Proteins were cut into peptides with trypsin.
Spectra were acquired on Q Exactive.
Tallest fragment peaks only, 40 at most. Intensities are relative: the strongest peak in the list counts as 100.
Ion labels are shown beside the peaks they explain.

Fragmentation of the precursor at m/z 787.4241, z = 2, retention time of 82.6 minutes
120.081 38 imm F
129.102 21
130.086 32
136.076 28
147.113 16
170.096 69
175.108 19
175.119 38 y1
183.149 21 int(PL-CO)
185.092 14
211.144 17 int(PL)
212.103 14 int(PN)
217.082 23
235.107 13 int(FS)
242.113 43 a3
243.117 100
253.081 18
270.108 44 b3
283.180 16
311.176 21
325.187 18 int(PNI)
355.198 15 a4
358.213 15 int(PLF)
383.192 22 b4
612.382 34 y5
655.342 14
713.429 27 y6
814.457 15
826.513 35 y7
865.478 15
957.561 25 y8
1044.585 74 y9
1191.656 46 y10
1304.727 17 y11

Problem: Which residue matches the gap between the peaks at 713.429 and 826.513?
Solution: The distance between the peaks is 113.084, which fits the residue mass of leucine or isoleucine (L/I), 113.084.

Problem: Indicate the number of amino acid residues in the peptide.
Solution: 14 residues.

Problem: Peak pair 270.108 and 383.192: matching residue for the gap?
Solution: The gap amounts to 113.084; the matching residue is leucine or isoleucine (L/I) at residue mass 113.084.

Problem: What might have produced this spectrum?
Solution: GDPLFSMITPNILR
P(correct): 99%

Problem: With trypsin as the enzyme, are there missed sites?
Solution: Zero missed sites.